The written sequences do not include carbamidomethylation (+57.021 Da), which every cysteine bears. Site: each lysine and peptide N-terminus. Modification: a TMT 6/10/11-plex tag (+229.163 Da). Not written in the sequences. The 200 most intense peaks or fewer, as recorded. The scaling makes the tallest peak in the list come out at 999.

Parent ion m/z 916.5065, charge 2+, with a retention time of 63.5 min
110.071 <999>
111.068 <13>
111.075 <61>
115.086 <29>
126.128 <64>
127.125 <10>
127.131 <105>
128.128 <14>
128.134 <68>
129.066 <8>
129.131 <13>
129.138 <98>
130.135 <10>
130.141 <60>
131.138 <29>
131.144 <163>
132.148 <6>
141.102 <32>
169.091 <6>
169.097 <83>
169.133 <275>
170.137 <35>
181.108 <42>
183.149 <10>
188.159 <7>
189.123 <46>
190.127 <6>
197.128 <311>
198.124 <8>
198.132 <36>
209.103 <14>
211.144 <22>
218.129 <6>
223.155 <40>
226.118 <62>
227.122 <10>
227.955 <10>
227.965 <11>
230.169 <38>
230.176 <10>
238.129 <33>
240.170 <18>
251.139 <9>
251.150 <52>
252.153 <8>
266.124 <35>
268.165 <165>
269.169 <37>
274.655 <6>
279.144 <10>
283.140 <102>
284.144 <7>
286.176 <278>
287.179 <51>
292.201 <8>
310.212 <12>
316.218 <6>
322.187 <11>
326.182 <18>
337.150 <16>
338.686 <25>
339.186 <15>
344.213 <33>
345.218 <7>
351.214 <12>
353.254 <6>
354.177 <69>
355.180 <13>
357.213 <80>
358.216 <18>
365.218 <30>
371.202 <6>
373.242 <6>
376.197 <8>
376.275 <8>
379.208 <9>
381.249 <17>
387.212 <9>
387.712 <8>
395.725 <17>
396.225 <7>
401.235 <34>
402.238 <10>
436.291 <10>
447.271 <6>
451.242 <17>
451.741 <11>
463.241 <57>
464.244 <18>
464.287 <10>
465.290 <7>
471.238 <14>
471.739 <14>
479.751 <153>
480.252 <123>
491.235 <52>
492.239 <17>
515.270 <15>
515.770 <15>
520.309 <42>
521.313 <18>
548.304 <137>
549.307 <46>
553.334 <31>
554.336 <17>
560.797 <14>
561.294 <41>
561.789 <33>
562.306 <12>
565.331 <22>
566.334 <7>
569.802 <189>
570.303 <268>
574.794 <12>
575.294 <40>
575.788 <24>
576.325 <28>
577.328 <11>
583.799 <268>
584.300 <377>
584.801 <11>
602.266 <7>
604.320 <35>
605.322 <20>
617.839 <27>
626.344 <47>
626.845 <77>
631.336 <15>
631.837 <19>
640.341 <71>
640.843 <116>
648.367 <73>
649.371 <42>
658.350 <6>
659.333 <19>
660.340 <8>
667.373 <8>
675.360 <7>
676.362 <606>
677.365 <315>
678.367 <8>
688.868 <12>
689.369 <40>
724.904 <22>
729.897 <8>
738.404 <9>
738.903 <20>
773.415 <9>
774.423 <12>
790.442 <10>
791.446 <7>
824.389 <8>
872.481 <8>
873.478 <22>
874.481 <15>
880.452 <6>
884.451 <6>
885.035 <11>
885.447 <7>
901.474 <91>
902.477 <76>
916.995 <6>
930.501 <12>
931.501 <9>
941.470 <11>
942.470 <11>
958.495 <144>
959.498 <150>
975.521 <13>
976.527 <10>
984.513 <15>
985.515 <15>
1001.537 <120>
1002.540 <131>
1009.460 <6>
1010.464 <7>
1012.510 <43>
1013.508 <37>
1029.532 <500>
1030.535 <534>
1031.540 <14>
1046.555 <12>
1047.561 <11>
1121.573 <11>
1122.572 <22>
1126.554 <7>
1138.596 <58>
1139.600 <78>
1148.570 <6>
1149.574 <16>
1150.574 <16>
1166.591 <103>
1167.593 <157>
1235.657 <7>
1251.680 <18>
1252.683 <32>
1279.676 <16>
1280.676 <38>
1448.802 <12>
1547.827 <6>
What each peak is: 189.123: y2; 286.176: y3; 357.213: y4; 553.334: y6; 344.213: b1; 401.235: b2; 548.304: b3; 676.362: b4; 773.415: b5; 901.474: b6; 958.495: b7; 1029.532: b8; 1166.591: b9; 583.799: b9²⁺; 1279.676: b10; 640.341: b10²⁺; 688.868: b11²⁺; 738.404: b12²⁺; 268.165: y3-H2O; 658.350: b4-H2O; 659.333: b4-NH3; 884.451: b6-NH3; 941.470: b7-NH3; 1012.510: b8-NH3; 1148.570: b9-H2O; 1149.574: b9-NH3; 574.794: b9-H2O²⁺; 631.336: b10-H2O²⁺; 316.218: a1; 373.242: a2; 520.309: a3; 648.367: a4; 873.478: a6; 930.501: a7; 1001.537: a8; 1138.596: a9; 1251.680: a10; 129.066: GA internal; 141.102: AP-CO internal; 169.097: AP internal; 169.133: PV-CO internal; 181.108: AH-CO internal; 183.149: LP-CO internal; 197.128: PV internal; 198.124: QP-CO internal; 209.103: AH internal; 211.144: LP internal; 223.155: HL-CO internal; 226.118: QP internal; 251.150: HL internal; 266.124: GAH internal; 283.140: PQG internal; 310.212: LPV internal; 322.187: AHL internal; 354.177: QPQ internal; 365.218: PVAP internal; 379.208: GAHL internal; 381.249: LPVA internal; 447.271: HLPV internal; 464.287: PVAPV internal; 491.235: PQGAH internal; 604.320: PQGAHL internal; 110.071: immonium H; 230.169: cleaved tag; 126.128: tag reporter; 127.125: tag reporter; 127.131: tag reporter; 128.128: tag reporter; 128.134: tag reporter; 129.131: tag reporter; 129.138: tag reporter; 130.135: tag reporter; 130.141: tag reporter; 131.138: tag reporter; 131.144: tag reporter; 111.075: immonium H 13C; 132.148: tag reporter 13C; 170.137: PV-CO internal 13C; 190.127: y2 13C; 198.132: PV internal 13C; 227.122: QP internal 13C; 252.153: HL internal 13C; 269.169: y3-H2O 13C; 284.144: PQG internal 13C; 287.179: y3 13C; 345.218: b1 13C; 355.180: QPQ internal 13C; 358.216: y4 13C; 402.238: b2 13C; 492.239: PQGAH internal 13C; 521.313: a3 13C; 549.307: b3 13C; 554.336: y6 13C; 584.300: b9²⁺ 13C; 584.801: b9²⁺ 13C2; 605.322: PQGAHL internal 13C; 631.837: b10-H2O²⁺ 13C; 649.371: a4 13C; 660.340: b4-NH3 13C; 677.365: b4 13C; 678.367: b4 13C2; 874.481: a6 13C; 885.447: b6-NH3 13C; 902.477: b6 13C; 931.501: a7 13C; 942.470: b7-NH3 13C; 959.498: b7 13C; 1002.540: a8 13C; 1013.508: b8-NH3 13C; 1030.535: b8 13C; 1031.540: b8 13C2; 1139.600: a9 13C; 1150.574: b9-NH3 13C
ID: NGFQPQGAHLPVAPVA [secure]
Monoisotopic mass: 1830.9944 Da; Share of listed intensity explained: 79%; Observed mass: 1830.998 Da; Order taken from the database: V15-A16

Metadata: Sample organism: Drosophila melanogaster. Sample conditions: material: embryos; time: 18-24 h after egg laying; extract: anti-HA immunoprecipitation; mixed conditions: BRWD3-HA IP and Oregon-R control IP, 3 replicates each. The sample was digested using trypsin. These are HCD spectra acquired on Orbitrap Fusion.